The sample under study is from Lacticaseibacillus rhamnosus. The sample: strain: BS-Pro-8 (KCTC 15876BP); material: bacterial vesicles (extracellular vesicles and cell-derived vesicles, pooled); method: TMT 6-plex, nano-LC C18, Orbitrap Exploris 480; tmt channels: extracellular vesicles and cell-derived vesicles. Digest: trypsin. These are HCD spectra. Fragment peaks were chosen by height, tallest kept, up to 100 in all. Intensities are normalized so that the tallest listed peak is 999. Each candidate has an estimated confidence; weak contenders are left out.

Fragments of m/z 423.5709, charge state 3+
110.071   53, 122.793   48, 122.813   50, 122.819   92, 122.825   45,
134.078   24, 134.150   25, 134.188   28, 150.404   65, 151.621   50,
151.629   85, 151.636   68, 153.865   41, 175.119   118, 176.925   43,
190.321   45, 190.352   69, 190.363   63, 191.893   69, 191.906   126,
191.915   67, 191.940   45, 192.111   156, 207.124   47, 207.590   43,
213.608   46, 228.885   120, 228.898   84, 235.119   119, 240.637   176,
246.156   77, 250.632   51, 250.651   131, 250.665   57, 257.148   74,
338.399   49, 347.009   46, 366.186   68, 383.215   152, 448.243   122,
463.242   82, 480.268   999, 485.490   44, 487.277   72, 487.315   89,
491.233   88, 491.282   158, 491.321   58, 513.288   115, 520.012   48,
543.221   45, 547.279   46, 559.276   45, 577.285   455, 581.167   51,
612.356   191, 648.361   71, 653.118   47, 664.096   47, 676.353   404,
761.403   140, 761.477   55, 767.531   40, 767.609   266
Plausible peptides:
#1 [TMT6plex]-M[Oxidation]AEVIPHAR, probability 99%
Chemical formula: C52[13C]4H94N15[15N]O15S
Calculated mass: 1267.6910 Da
Precursor error: -0.1 ppm
Cleavages seen: 7 of 8
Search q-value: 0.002
Order not fixed by the main ion series: M1-A2
Peak annotations: [(110.071, "immonium H"), (175.119, "y1"), (192.111, "y3^2"), (207.124, "int. PH-CO"), (235.119, "int. PH"), (240.637, "y4^2"), (246.156, "y2"), (366.186, "y3-NH3"), (383.215, "y3"), (448.243, "b2"), (463.242, "y4-NH3"), (480.268, "y4"), (513.288, "b3-CH4SO"), (559.276, "b3-H2O"), (577.285, "b3"), (612.356, "b4-CH4SO"), (648.361, "a4"), (676.353, "b4")]